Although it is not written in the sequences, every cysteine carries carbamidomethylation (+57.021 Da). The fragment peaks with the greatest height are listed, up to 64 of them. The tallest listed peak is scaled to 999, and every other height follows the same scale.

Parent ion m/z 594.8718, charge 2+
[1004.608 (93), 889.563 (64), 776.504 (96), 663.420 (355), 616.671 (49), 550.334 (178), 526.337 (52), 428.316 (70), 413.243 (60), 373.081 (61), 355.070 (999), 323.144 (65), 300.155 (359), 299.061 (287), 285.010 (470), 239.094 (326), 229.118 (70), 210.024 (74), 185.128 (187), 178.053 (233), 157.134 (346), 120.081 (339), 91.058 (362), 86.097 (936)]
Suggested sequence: ALDLLIVYLR, 99%
Chemical formula: C57H97N13O14 | Monoisotopic mass: 1187.7278 Da | Bond coverage: 5 of 9 | Protein: Serrate RNA effector molecule homolog (srrt-1, Q966L5) | Position in protein: 459-468 | Organism: Caenorhabditis elegans | Precursor neutral mass: 1187.729 Da
Fragment annotation: 86.097 [imm L/I] | 300.155 [b3] | 663.420 [y5] | 157.134 [a2] | 185.128 [b2] | 550.334 [y4] | 776.504 [y6] | 1004.608 [y8] | 229.118 [int LD] | 413.243 [b4]

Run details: Source organism: Caenorhabditis elegans. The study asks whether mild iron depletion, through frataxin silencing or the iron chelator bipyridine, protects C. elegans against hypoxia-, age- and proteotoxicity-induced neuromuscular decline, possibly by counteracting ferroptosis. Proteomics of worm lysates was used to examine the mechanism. The sample: material: whole worms; extract: tryptic digest of worm lysate. The peptides result from digestion with trypsin. Acquisition instrument: Q Exactive.